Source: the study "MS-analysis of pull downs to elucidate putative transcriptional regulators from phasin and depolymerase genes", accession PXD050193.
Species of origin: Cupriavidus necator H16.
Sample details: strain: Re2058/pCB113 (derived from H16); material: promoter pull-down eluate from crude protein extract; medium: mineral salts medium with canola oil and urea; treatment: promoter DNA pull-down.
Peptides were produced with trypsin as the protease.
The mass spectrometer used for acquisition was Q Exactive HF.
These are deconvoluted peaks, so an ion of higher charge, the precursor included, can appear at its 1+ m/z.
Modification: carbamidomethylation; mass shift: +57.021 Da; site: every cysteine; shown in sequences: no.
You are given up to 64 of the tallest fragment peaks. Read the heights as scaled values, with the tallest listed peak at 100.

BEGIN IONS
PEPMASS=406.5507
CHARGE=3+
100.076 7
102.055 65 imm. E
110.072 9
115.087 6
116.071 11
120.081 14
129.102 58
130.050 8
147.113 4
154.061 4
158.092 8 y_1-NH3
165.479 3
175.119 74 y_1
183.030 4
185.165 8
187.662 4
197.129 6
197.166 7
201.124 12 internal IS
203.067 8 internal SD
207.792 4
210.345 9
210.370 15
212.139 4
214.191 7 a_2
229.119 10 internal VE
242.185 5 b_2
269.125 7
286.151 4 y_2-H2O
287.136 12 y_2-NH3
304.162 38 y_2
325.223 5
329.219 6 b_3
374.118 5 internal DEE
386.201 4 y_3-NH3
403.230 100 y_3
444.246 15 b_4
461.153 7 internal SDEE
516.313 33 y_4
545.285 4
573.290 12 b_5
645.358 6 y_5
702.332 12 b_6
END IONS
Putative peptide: KISDEEIVER 99%
Modifications: none; Molecular formula: C51H88N14O20; Mass error: +0.3 ppm; Matched intensity: 69%; From protein: 3-hydroxyacyl-CoA dehydrogenase (H16_A1526, Q0KBG3); Position in protein: 597-606; Protein's organism: Cupriavidus necator; Observed mass: 1216.630 Da; Order taken from the database: K1-I2